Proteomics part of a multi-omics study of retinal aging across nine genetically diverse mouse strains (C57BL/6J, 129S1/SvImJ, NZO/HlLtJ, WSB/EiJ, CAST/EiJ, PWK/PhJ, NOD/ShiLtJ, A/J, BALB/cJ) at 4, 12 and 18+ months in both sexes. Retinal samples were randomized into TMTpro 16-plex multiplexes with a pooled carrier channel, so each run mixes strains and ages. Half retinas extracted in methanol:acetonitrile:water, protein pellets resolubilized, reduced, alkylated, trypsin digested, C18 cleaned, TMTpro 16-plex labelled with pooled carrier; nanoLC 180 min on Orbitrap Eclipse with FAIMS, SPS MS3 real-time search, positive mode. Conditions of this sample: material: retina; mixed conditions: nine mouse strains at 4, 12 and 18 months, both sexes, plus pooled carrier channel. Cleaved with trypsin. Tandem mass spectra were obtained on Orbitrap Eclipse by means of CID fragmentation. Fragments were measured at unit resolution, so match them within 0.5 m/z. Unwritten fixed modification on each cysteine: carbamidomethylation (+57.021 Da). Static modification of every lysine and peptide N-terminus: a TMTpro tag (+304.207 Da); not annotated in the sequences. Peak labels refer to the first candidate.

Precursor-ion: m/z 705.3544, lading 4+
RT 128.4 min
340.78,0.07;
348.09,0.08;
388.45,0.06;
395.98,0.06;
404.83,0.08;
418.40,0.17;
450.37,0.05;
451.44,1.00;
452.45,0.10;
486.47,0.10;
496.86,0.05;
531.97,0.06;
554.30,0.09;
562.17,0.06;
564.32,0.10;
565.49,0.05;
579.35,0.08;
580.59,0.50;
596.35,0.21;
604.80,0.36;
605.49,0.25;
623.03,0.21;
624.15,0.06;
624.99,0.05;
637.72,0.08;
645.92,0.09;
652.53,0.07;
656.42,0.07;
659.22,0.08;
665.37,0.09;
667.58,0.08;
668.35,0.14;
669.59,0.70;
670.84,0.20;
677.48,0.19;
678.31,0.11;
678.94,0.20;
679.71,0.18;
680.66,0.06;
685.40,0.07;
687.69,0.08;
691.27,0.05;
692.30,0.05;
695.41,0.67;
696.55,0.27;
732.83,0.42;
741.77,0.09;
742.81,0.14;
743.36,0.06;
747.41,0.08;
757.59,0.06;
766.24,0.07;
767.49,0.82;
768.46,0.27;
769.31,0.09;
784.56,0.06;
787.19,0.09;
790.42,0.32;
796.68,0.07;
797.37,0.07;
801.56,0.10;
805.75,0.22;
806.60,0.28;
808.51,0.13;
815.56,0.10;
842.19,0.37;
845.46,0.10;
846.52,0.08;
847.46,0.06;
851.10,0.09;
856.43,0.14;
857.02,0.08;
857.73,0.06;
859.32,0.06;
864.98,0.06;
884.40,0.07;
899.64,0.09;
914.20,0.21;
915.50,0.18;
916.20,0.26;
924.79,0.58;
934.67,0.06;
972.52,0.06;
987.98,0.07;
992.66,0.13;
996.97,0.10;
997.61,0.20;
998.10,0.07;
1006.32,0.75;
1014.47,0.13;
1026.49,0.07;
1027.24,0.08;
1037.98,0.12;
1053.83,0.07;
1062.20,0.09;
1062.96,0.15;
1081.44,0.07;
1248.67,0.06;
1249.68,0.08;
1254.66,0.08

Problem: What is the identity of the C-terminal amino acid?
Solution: Lysine, written K.

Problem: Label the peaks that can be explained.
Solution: [(404.83, "y4^2"), (418.40, "b1"), (451.44, "y1"), (452.45, "y1 isotope"), (486.47, "y5^2"), (580.59, "y2"), (652.53, "b3"), (669.59, "b9-H2O^2"), (677.48, "y3-H2O"), (678.31, "y3-H2O isotope"), (695.41, "y3"), (696.55, "y3 isotope"), (732.83, "y9^2"), (742.81, "b10^2"), (767.49, "b4"), (768.46, "b4 isotope"), (808.51, "y4"), (842.19, "b12-H2O^2"), (851.10, "b12^2"), (856.43, "y11^2"), (914.20, "y12^2"), (924.79, "b13^2"), (992.66, "b6"), (1006.32, "b14^2"), (1026.49, "y14^2"), (1062.96, "b15^2")]

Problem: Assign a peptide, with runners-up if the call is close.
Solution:
  ISFDPQDTFESEFYLDEK (secure)

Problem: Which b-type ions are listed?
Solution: b1, b3, b4, b6, b10, b12, b13, b14 and b15.

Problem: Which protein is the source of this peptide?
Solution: Serine protease inhibitor A3K (Serpina3k, P07759), residues 218 to 235 (other genes whose proteins hold it: 1).

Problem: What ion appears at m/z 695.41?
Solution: The ion y3 accounts for m/z 695.41: the last 3 residues (DEK), charge 1+.

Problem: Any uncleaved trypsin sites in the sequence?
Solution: No.